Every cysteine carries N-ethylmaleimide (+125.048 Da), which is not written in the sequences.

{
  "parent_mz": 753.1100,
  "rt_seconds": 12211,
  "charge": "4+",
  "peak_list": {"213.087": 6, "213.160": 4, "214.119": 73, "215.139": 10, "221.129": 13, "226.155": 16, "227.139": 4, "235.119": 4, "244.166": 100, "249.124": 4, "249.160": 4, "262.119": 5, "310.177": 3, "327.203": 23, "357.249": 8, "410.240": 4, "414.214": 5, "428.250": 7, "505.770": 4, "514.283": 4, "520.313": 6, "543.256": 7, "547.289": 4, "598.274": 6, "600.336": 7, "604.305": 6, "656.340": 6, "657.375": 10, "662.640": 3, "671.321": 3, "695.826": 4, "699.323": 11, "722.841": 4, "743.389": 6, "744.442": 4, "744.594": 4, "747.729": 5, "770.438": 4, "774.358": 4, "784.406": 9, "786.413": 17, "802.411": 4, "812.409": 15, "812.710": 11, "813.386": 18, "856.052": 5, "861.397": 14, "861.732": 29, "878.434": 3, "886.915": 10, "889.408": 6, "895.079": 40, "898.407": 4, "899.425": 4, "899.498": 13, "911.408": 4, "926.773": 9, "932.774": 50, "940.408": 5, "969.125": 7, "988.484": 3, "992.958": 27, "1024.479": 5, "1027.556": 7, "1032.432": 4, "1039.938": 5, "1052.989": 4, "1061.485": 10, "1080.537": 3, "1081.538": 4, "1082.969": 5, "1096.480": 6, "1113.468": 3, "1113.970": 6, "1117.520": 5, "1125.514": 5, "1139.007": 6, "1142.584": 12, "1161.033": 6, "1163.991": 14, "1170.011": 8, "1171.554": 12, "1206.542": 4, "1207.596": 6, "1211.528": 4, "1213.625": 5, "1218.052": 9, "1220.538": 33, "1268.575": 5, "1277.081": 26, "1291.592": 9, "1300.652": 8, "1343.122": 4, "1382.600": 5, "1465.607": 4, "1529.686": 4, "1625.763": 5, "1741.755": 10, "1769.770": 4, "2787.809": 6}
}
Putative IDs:
* NVLTFNAQHPDFPCSADQLEHYIPK, 0.99
Share of listed intensity explained: 62% | Cleavages seen: 20 of 24 | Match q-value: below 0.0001 | Source protein: Dynein heavy chain, cytoplasmic (Dhc64C, P37276) | Location: 2453-2477 | Taxon: Drosophila melanogaster
Fragment matches:
244.166 y2
357.249 y3
520.313 y4
657.375 y5
786.413 y6
899.498 y7
1027.556 y8
514.283 y8^2+
1142.584 y9
1213.625 y10
1300.652 y11
1625.763 y13
813.386 y13^2+
886.915 y14^2+
992.958 y16^2+
1061.485 y17^2+
1125.514 y18^2+
1161.033 y19^2+
774.358 y19^3+
1218.052 y20^2+
1291.592 y21^2+
861.397 y21^3+
895.079 y22^3+
932.774 y23^3+
214.119 b2
327.203 b3
428.250 b4
226.155 y2-H2O
227.139 y2-NH3
505.770 y8-NH3^2+
310.177 b3-NH3
410.240 b4-H2O
213.087 int(PD)
213.160 int(VL)
215.139 int(LT)
221.129 int(TF-CO)
235.119 int(HP)
249.124 int(TF)
262.119 int(FN)
414.214 int(HYI)
543.256 int(LEHY)
861.732 y21^3+ M+1

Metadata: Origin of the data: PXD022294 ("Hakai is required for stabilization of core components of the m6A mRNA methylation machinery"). The sample is from Drosophila melanogaster. Experimental condition: strain: S2R+; material: cells; genotype: control knockdown (lacZ dsRNA). Digestion protease: trypsin. Fragmentation was carried out by HCD, with Q Exactive Plus as the instrument.